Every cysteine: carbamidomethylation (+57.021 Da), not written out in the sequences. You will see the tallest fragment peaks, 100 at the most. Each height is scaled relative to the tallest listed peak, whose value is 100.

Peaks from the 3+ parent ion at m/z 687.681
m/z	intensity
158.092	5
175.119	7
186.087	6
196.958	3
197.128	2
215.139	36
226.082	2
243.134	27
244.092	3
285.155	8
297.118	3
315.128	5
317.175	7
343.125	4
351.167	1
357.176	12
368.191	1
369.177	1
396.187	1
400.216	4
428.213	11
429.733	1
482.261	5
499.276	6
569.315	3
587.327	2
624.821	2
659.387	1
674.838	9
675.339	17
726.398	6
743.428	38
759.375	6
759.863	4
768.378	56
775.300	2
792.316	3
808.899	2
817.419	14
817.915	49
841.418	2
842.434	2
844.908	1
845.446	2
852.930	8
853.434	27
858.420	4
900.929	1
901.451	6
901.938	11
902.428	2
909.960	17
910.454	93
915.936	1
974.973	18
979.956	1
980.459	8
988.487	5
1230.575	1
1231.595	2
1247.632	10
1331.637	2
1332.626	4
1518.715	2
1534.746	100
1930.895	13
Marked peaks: {"y1 +R": 175.119, "y6": 743.428, "y7++ +D": 429.733, "y10 +NQF": 1247.632, "y11++ +T": 674.838, "y12 +W": 1534.746, "y13++ +V": 817.419, "y14++ +A": 852.930, "y15++ +N": 909.960, "b2 +LE": 243.134, "b3 +N": 357.176, "b4 +A": 428.213, "y1-NH3": 158.092, "y4-NH3": 499.276, "y6-NH3": 726.398, "y7-NH3": 841.418, "y8-NH3": 988.487, "y11-NH3": 1331.637, "y12-NH3++": 759.375, "y13-NH3++": 808.899, "y15-NH3++": 901.451, "y16-NH3": 1930.895, "a2": 215.139, "a4": 400.216, "internal NA": 186.087, "internal EN-H2O": 226.082, "internal EN": 244.092, "internal NAV": 285.155, "internal ENA-H2O": 297.118, "internal ENA": 315.128}
Rank 1: LENAVWTNQFDNIANRR 99%
Mods: none | Monoisotopic mass: 2060.0188 Da | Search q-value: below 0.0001 | Protein match: Cysteine synthase 1 (SMACR_02214, A0A8S8ZU07) | Residues: 235-251 | Taxon: Sordaria macrospora | Precursor neutral mass: 2060.021 Da

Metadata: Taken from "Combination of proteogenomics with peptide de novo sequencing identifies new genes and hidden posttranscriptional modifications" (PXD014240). In terms of species, the sample is from Sordaria macrospora. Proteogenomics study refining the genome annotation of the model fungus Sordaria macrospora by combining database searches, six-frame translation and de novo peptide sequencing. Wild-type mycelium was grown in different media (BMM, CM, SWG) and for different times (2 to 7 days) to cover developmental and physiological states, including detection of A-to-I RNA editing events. Recorded for this sample: strain: R19027 (wild type); genotype: wild type; genome: PRJNA391581; material: mycelium; time: 7 days; medium: BMM liquid medium; method: trypsin digestion, pH 8. Digestion was done with trypsin.